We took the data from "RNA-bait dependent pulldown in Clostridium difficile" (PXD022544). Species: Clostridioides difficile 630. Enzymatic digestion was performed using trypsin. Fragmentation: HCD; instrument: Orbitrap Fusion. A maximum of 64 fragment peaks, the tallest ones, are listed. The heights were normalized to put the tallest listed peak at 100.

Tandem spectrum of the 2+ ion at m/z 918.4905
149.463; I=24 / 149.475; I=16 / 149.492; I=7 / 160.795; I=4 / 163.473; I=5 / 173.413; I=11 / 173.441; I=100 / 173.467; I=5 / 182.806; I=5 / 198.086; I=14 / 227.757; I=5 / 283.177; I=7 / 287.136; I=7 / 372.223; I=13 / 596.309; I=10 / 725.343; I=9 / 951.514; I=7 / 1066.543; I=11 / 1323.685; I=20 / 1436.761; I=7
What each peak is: 596.309: y6, 725.343: y7 +E, 951.514: y9 +LL, 1066.543: y10 +D, 1323.685: y13 +GSI, 1436.761: y14 +L, 198.086: b3-H2O
Plausible peptides: {"GTGIALGSIDLLETGGSFK": 0.90}
Modifications: none
Elemental formula: C81H134N20O28
Share of listed intensity explained: 27%
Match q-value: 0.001
Protein: Cell shape-determining protein MreB (mreB1, Q18CM0)
Location: 319-337
Species: Clostridioides difficile
Observed mass: 1834.966 Da
Stretches of unproven order: G1-A5, G7-I9, T14-K19